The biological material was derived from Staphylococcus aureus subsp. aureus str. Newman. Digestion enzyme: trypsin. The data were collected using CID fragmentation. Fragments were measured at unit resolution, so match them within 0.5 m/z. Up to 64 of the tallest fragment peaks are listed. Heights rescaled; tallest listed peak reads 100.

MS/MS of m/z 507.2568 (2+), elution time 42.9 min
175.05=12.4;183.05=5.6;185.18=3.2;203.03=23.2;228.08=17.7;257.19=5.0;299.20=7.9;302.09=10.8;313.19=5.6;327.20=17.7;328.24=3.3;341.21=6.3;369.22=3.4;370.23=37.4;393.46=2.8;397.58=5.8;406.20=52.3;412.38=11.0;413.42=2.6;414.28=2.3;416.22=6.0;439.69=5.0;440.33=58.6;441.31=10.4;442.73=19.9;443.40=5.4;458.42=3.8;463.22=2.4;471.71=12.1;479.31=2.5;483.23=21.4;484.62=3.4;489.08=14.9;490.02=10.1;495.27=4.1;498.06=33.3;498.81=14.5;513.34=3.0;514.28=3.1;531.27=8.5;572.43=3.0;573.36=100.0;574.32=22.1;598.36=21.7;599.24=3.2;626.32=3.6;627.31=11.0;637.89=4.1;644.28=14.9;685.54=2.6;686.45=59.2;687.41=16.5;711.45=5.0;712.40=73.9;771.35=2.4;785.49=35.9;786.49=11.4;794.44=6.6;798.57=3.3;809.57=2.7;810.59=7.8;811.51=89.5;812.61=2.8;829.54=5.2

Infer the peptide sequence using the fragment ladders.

The neutral mass calculated from the precursor m/z 507.2568 and charge 2+ is 1012.499 Da.

Start at 19.018 (water plus a proton) and follow the y series from the C-terminus:
y2 313.19: +294.17 = a gap that could be F + F, or F + M(+15.99), or M + Y, or M(+15.99) + M(+15.99)
y3 370.23: +57.04 = G
y4 483.23: +113.00 = L/I
y5 598.36: +115.13 = D
y6 712.40: +114.04 = N
y7 811.51: +99.11 = V
Beyond the last y ion, up to the whole peptide (MH+): 202.00 = a gap that could be A + M, or D + S, or T + T

b-ion series, N-terminus onward, starting at 1.007 (a proton):
b2 203.03: +202.02 = a gap that could be A + M, or D + S, or T + T
b3 302.09: +99.06 = V
b4 416.22: +114.13 = N
b5 531.27: +115.05 = D
b6 644.28: +113.01 = L/I
b8 829.54: +185.26 = a gap that could be A + N, or G + K/Q
Going from the last b ion to the whole peptide (MH+ minus water): 165.96 = a gap, left open

From b 829.54, y 313.19 and the neutral mass: 128.22 = K/Q

Combined: {202.02}VNDLG(K/Q){165.96}. These steps give only the mass of each gap. L stands for leucine or isoleucine, which have the same mass.

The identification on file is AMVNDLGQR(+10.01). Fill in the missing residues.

Gap 202.02 -> AM (202.078)
Gap 165.96 -> R(+10.01) (166.109)
Its calculated mass is 1012.500 Da, and the precursor gives 1012.499.

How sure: firm, 99%
Matched peaks:
- 175.05: a2
- 203.03: b2
- 302.09: b3
- 313.19: y2
- 370.23: y3
- 406.20: y7++
- 416.22: b4
- 471.71: y8++
- 483.23: y4
- 498.06: p-H2O++
- 514.28: b5-NH3
- 531.27: b5
- 598.36: y5
- 599.24: y5 13C
- 626.32: b6-H2O
- 627.31: b6-NH3
- 644.28: b6
- 712.40: y6
- 794.44: y7-NH3
- 811.51: y7
- 812.61: y7 13C
- 829.54: b8